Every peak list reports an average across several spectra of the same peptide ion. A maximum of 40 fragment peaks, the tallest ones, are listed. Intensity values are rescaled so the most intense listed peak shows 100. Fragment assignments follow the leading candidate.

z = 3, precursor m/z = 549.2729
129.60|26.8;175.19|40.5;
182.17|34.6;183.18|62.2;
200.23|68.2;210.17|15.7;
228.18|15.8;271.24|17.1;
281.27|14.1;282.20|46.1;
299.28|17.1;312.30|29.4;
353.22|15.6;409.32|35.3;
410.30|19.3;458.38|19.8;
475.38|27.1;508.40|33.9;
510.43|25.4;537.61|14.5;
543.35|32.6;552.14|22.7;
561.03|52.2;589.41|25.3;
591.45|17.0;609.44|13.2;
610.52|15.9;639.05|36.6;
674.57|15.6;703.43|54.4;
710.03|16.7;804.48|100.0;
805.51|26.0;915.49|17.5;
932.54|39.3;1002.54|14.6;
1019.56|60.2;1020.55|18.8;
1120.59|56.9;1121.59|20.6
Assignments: [(175.19, "y1 +R"), (312.30, "y2 +H"), (475.38, "y3 +Y"), (589.41, "y4 +N"), (703.43, "y5 +N"), (804.48, "y6 +T"), (932.54, "y7 +Q"), (1019.56, "y8 +S"), (510.43, "y8²⁺"), (1120.59, "y9 +T"), (561.03, "y9²⁺"), (610.52, "y10²⁺ +V"), (639.05, "y11²⁺ +G"), (674.57, "y12²⁺ +A"), (710.03, "y13²⁺ +A"), (228.18, "b2 +QV"), (299.28, "b3 +A"), (915.49, "y7-NH3"), (1002.54, "y8-NH3"), (210.17, "b2-H2O"), (281.27, "b3-H2O"), (282.20, "b3-NH3"), (353.22, "b4-NH3"), (409.32, "b5-H2O"), (508.40, "b6-H2O"), (609.44, "b7-H2O"), (200.23, "a2"), (271.24, "a3"), (543.35, "p-H2O³⁺"), (805.51, "y6 M+1"), (1020.55, "y8 M+1"), (1121.59, "y9 M+1")]
Match: QVAAGVTSQTNNYHR
Assignment confidence: 99%
Modified residues: none; Molecular formula: C68H108N24O24; Matched intensity: 82%; Backbone bonds with an ion: 13 of 14; Residues whose order the peaks leave open: Q1-V2

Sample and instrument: The sample was taken from Zea mays. Fragmentation | HCD. The fragment scans are low resolution (about ±0.5 m/z).